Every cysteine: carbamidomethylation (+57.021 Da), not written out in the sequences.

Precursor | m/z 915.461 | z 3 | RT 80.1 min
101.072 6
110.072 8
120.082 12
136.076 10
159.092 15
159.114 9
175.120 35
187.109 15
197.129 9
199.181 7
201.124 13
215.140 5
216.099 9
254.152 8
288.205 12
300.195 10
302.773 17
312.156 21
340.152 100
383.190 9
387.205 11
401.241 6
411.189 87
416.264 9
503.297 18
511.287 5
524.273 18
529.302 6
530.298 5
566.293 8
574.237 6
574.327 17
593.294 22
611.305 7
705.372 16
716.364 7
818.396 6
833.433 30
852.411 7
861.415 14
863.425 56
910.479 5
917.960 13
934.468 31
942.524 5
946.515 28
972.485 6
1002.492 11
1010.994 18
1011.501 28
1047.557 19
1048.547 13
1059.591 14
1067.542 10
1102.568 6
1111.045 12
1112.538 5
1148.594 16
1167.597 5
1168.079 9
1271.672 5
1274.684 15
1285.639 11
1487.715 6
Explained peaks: y1 +R at 175.120 | y4 +LYD at 566.293 | y7 +PAE at 863.425 | y8 +A at 934.468 | y9 +L at 1047.557 | y10 +T at 1148.594 | y11 +H at 1285.639 | y13 +SD at 1487.715 | y15(2+) +SF at 861.415 | y16(2+) +L at 917.960 | y17(2+) +W at 1010.994 | y18(2+) +L at 1067.542 | y19(2+) +S at 1111.045 | y20(2+) +L at 1167.597 | b3 +(-17.03)-QEV at 340.152 | b4 +A at 411.189 | b5 +L at 524.273 | b6 +S at 611.305 | b8 +LW at 910.479 | y15-H2O(2+) at 852.411 | y17-NH3(2+) at 1002.492 | b6-H2O at 593.294 | a3 at 312.156 | int TL-H2O at 197.129 | int LS at 201.124 | int TL at 215.140 | int SLW at 387.205 | immonium Q at 101.072 | immonium H at 110.072 | immonium F at 120.082 | immonium Y at 136.076 | immonium W at 159.092 | y17(2+) isotope at 1011.501
Proposed peptide: (-17.03)-QEVALSLWLSFSDHTLAPAELYDR [99%]
Modifications: cyclisation to pyroglutamate on the N-terminus
Formula: C126H186N30O39
Matched intensity: 66%
Bond coverage: 15 of 23
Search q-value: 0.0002
Order not fixed by the main ion series: Q1-V3, S10-F11, S12-D13, P18-E20, L21-D23

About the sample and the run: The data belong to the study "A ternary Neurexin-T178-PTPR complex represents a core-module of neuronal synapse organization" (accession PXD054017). The study's record names Mus musculus and Rattus norvegicus. Protease: trypsin. The fragments were produced by HCD.